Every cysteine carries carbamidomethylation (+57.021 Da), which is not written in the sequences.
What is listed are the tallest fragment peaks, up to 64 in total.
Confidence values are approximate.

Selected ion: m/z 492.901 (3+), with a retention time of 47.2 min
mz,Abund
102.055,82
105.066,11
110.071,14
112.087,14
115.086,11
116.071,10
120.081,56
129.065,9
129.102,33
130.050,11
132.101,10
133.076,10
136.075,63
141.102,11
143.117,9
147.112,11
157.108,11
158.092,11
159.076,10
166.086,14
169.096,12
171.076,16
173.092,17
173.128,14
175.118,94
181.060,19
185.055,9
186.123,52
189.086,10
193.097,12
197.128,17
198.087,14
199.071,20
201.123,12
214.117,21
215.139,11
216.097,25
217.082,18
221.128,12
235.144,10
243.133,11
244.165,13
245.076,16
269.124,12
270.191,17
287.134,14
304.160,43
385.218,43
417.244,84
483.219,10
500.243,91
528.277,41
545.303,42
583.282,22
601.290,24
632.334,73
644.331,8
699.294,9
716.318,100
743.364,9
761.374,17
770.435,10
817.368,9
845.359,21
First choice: RLDDTDESQLER 0.99
Mods: none
Bond coverage: 10 of 11
Protein: Titin isoform X1 (ttn.2, A0AC58GHF7)
Measured neutral mass: 1475.681 Da
Peak assignments: b6 at 716.318 | y1 at 175.118 | b4 at 500.243 | y3 at 417.244 | immonium E at 102.055 | y5 at 632.334 | b3 at 385.218 | y2 at 304.160 | y4 at 545.303 | y4-NH3 at 528.277 | int(SQ) at 216.097 | b5 at 601.290 | b5-H2O at 583.282 | b7 at 845.359 | int(DT-H2O) at 199.071 | int(DT) at 217.082 | b2 at 270.191 | y6 at 761.374 | int(DE) at 245.076 | int(SQ-H2O) at 198.087 | y2-NH3 at 287.134 | immonium R-NH3 at 112.087 | int(LE) at 243.133 | y1-NH3 at 158.092 | int(LE-CO) at 215.139 | y1-H2O at 157.108 | b4-NH3 at 483.219 | int(DT-CO) at 189.086 | b6-NH3 at 699.294 | y6-H2O at 743.364 | a7 at 817.368

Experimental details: The specimen is from Danio rerio. The sample: material: whole larvae; time: 6 days post fertilization. The peptides come from proteins digested with trypsin. Spectra were acquired on Q Exactive.